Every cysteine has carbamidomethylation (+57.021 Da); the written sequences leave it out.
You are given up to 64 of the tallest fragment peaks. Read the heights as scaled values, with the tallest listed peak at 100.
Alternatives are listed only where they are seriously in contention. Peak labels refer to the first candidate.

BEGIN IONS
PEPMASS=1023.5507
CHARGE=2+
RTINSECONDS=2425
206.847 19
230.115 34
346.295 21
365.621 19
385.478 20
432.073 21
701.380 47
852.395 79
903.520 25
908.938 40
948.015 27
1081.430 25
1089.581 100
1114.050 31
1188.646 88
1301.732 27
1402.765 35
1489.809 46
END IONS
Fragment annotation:
903.520 y(8)
1089.581 y(10) +GE
1188.646 y(11) +V
1301.732 y(12) +I
1402.765 y(13) +T
1489.809 y(14) +S
What it could be:
1. VTGGLESTIVGESEILSQVK 0.90
Mods: none
Theoretical neutral mass: 2045.0892 Da
Cleavages seen: 6 of 19
Protein's organism: Ferrimicrobium acidiphilum
Measured neutral mass: 2045.087 Da
Residues whose order the peaks leave open: V1-E6, G11-E12, S13-K20

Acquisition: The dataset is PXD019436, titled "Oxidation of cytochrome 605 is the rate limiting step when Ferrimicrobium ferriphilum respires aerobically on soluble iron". organism=Ferrimicrobium acidiphilum DSM 19497. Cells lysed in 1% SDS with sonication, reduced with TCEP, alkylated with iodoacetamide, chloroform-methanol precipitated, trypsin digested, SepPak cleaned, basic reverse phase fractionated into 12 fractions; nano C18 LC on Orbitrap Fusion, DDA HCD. Sample conditions: strain: DSM 19497; material: cells. Digestion: trypsin. The measurements used Orbitrap Fusion as the mass spectrometer and HCD for fragmentation.